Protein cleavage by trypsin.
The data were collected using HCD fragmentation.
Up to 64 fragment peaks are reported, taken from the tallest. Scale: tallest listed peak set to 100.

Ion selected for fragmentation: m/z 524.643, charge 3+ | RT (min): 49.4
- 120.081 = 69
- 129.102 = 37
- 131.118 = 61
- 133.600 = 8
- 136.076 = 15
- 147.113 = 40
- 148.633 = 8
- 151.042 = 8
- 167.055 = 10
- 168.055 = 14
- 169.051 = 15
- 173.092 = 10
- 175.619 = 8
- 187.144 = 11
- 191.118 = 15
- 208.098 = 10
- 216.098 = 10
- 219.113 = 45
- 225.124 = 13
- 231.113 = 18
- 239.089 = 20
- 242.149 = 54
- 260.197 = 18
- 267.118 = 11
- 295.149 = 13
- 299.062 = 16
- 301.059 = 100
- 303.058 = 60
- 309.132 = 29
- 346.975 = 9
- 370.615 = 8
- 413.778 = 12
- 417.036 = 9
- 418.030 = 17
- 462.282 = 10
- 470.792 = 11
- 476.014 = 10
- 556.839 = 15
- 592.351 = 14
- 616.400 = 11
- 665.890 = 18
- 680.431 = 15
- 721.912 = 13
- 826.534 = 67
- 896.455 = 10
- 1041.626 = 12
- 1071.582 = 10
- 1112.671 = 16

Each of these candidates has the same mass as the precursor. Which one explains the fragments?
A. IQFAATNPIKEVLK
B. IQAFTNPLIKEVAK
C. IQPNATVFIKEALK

Candidate A. b and y ions matched in the spectrum: 12 for A, 5 for B and 4 for C.

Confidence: 0.99
Fragment matches: 120.081 -> imm(F) | 129.102 -> y1-H2O | 147.113 -> y1 | 225.124 -> b2-NH3 | 242.149 -> b2 | 260.197 -> y2 | 413.778 -> y7++ | 462.282 -> y8-NH3++ | 470.792 -> y8++ | 556.839 -> y10++ | 592.351 -> y11++ | 616.400 -> y5 | 665.890 -> y12++ | 680.431 -> PIKEVL internal | 826.534 -> y7 | 1041.626 -> y9 | 1112.671 -> y10